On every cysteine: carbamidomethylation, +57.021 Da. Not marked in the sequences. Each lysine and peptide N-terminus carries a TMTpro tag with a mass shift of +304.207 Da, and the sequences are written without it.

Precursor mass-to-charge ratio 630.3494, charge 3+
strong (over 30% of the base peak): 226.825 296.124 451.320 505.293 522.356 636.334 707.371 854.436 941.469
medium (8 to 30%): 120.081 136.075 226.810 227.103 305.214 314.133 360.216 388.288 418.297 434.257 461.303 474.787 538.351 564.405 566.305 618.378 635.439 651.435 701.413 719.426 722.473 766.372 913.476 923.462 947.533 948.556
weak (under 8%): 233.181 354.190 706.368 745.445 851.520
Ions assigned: y1 (451.320), y2 (522.356), y3 (635.439), y4 (722.473), y5 (851.520), y6 2+ (474.787), b1 (434.257), b2 (505.293), b3 (636.334), b4 (707.371), b5 (854.436), b6 (941.469), b6-H2O (923.462), a6 (913.476), internal PE (227.103), internal SPE-H2O (296.124), internal SPE (314.133), imm(F) (120.081), whole tag (305.214)
Shortlist:
#1 EAMAFSPESLAK [99%]
Formula: C72[13C]14H139N15[15N]4O25S
Monoisotopic mass: 1888.0261 Da
Precursor error: +0.1 ppm
Protein: Restriction endonuclease type I HsdR N-terminal domain-containing protein (Bd2673, Q6MJU5)
Location: 187-198
Protein's organism: Bdellovibrio bacteriovorus
Residues whose order the peaks leave open: none

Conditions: The sample was obtained from Bdellovibrio bacteriovorus HD100. Conditions of this sample: strain: HD100 and K-12 MG1655; material: cell pellet; genotype: wild type; medium: Ca/HEPES buffer. Digestion: trypsin. The peptides were measured on Orbitrap Fusion Lumos.